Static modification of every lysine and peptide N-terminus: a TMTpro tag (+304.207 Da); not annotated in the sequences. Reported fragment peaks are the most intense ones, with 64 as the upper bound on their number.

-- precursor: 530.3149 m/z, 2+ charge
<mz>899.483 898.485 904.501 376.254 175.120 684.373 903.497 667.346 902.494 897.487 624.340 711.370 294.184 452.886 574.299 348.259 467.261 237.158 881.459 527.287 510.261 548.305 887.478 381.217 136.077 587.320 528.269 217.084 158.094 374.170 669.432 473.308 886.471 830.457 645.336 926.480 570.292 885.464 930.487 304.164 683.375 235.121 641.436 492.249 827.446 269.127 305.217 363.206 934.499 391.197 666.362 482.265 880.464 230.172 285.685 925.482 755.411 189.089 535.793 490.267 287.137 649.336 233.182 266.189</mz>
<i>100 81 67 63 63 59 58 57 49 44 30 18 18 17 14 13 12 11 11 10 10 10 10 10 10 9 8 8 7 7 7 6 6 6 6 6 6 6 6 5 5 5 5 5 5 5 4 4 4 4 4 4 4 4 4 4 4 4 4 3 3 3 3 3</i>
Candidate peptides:
* APPVSER (prob. 99%)
PTMs: only the fixed ones; Share of listed intensity explained: 35%; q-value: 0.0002
Assignments: 158.094 (y1-17); 175.120 (y1); 287.137 (y2-17); 294.184 (internal PPV); 304.164 (y2); 305.217 (cleaved tag); 348.259 (a1); 374.170 (y3-17); 376.254 (b1); 381.217 (internal PPVS); 391.197 (y3); 473.308 (b2); 490.267 (y4); 510.261 (internal PPVSE); 570.292 (y5-17); 587.320 (y5); 641.436 (a4); 666.362 (y6-18); 667.346 (y6-17); 669.432 (b4); 684.373 (y6)

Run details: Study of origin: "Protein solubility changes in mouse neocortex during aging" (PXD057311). This one is from Mus musculus. The study examines how protein solubility changes in mouse neocortex during aging, profiling the insoluble proteome (insolubilome) as a readout of proteostasis. Neocortex tissue fractions from mice of different ages were labelled with 18-plex TMT, pooled and fractionated, so every run contains all conditions. Conditions of this sample: run type: fraction series; material: neocortex; fraction: basic pH fraction 42. Cleavage enzyme: trypsin. The spectra come from Orbitrap Exploris 480, and fragmentation was by HCD.